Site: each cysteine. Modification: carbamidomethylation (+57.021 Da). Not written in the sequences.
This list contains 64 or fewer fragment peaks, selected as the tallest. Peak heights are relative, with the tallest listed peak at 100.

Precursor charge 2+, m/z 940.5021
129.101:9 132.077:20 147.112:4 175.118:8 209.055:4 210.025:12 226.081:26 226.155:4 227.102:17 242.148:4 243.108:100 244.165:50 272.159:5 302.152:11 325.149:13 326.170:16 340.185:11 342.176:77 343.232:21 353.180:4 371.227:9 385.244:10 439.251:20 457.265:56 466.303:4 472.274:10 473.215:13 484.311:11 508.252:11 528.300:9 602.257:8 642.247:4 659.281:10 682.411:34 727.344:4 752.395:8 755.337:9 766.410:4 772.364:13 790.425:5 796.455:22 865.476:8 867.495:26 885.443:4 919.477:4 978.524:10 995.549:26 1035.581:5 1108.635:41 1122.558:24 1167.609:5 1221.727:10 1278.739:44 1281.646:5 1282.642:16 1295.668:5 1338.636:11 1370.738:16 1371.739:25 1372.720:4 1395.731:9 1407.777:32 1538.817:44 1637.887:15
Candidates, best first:
  NQVMEGLLQANPIEVPK (confidence 99%)
Modifications: none | Molecular formula: C82H138N22O26S | Theoretical neutral mass: 1878.9873 Da | Mass error: +1.2 ppm | Matched intensity: 68% | Backbone bonds with an ion: 14 of 16 | Taxon: Pseudomonas aeruginosa
Ions assigned: 147.112 = y1+, 244.165 = y2+, 343.232 = y3+, 472.274 = y4+, 682.411 = y6+, 796.455 = y7+, 867.495 = y8+, 995.549 = y9+, 1108.635 = y10+, 1221.727 = y11+, 1278.739 = y12+, 1407.777 = y13+, 1538.817 = y14+, 1637.887 = y15+, 243.108 = b2+, 342.176 = b3+, 473.215 = b4+, 602.257 = b5+, 659.281 = b6+, 772.364 = b7+, 885.443 = b8+, 129.101 = y1-H2O+, 226.155 = y2-H2O+, 978.524 = y9-NH3+, 226.081 = b2-NH3+, 325.149 = b3-NH3+, 642.247 = b6-NH3+, 755.337 = b7-NH3+, 242.148 = int. LQ, 326.170 = int. EVP, 340.185 = int. PIE, 439.251 = int. PIEV

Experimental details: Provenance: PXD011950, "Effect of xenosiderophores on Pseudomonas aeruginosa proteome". Organism(s): Pseudomonas aeruginosa PAO1. Sample details: strain: PAO1; material: cell lysate; medium: iron-starvation medium. Enzymatic digestion was performed using trypsin. For these measurements the instrument was Q Exactive.